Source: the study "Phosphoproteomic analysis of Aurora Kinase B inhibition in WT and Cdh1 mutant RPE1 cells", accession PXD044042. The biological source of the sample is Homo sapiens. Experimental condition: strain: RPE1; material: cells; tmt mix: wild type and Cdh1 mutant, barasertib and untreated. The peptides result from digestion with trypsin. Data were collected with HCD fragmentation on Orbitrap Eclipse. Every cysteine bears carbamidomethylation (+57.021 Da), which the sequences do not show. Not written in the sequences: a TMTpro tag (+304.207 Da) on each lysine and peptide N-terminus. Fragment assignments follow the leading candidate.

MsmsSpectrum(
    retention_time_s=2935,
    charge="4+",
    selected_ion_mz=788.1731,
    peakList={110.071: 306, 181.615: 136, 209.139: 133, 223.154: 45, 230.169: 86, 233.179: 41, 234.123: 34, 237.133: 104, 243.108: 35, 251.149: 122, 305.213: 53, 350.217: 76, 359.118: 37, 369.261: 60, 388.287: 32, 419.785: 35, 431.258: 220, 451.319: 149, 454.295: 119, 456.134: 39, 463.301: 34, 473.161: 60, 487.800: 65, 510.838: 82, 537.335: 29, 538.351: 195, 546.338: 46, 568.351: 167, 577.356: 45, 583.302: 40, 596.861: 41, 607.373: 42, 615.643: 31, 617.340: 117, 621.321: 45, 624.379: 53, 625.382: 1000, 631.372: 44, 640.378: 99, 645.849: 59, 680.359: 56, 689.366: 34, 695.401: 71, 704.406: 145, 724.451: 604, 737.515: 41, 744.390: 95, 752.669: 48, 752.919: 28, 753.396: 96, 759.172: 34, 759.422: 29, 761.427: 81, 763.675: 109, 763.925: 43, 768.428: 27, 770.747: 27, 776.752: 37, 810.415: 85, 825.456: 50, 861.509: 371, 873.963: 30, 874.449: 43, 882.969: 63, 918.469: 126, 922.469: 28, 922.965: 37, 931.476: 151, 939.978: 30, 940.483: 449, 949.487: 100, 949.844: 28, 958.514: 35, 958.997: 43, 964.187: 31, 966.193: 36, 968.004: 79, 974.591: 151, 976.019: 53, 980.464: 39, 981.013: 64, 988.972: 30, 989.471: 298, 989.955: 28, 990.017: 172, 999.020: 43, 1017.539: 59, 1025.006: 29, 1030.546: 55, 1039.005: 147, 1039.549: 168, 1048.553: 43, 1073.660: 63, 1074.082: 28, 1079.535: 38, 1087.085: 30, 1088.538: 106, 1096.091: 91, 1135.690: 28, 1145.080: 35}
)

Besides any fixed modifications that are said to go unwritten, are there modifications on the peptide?
Yes, it has phosphorylation on S3.

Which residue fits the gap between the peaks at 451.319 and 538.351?
The gap amounts to 87.032; the matching residue is serine (S) at residue mass 87.032.

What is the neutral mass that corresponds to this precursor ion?
With 1.00728 as the proton mass, (m/z − 1.00728) × 4 = 3148.663 Da.

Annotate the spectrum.
- 451.319: y1 +K
- 538.351: y2 +S
- 625.382: y3 +S
- 724.451: y4 +V
- 861.509: y5 +H
- 431.258: y5^2
- 974.591: y6 +L
- 487.800: y6^2
- 1073.660: y7 +V
- 537.335: y7^2
- 958.997: y15^2
- 737.515: b1 +K
- 369.261: b1^2
- 419.785: b2^2 +T
- 617.340: b5^2 +S[Phospho]LD
- 645.849: b6^2 +G
- 689.366: b7^2 +S
- 753.396: b8^2 +Q
- 810.415: b9^2 +N
- 874.449: b10^2 +Q
- 989.471: b12^2 +DD
- 1039.005: b13^2 +V
- 1088.538: b14^2 +V
- 1145.080: b15^2 +L
- 607.373: y3-H2O
- 454.295: b3-H3PO4^2
- 510.838: b4-H3PO4^2
- 1135.690: b5-H3PO4
- 568.351: b5-H3PO4^2
- 596.861: b6-H3PO4^2
- 640.378: b7-H3PO4^2
- 680.359: b7-H2O^2
- 704.406: b8-H3PO4^2
- 744.390: b8-H2O^2
- 761.427: b9-H3PO4^2
- 825.456: b10-H3PO4^2
- 882.969: b11-H3PO4^2
- 940.483: b12-H3PO4^2
- 980.464: b12-H2O^2
- 990.017: b13-H3PO4^2
- 1039.549: b14-H3PO4^2
- 1079.535: b14-H2O^2
- 1096.091: b15-H3PO4^2
- 763.675: precursor-H3PO4^4
- 209.139: internal HV-CO
- 223.154: internal LH-CO
- 237.133: internal HV
- 243.108: internal QN
- 251.149: internal LH
- 350.217: internal VLH
- 359.118: internal QDD
- 473.161: internal NQDD
- 110.071: immonium H
- 305.213: intact tag
- 763.925: precursor-H3PO4^4 iso1

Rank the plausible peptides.
KTS[Phospho]LDGSQNQDDVVLHVSSK (prob. 90%) or KT[Phospho]SLDGSQNQDDVVLHVSSK (prob. 10%)
Too few site-determining ions to place the modification firmly.

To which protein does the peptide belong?
Neuron navigator 3 (NAV3, Q8IVL0), residues 1111 to 1130.

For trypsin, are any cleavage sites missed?
1, located after K1.

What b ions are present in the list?
b1, b2, b5, b6, b7, b8, b9, b10, b12, b13, b14 and b15.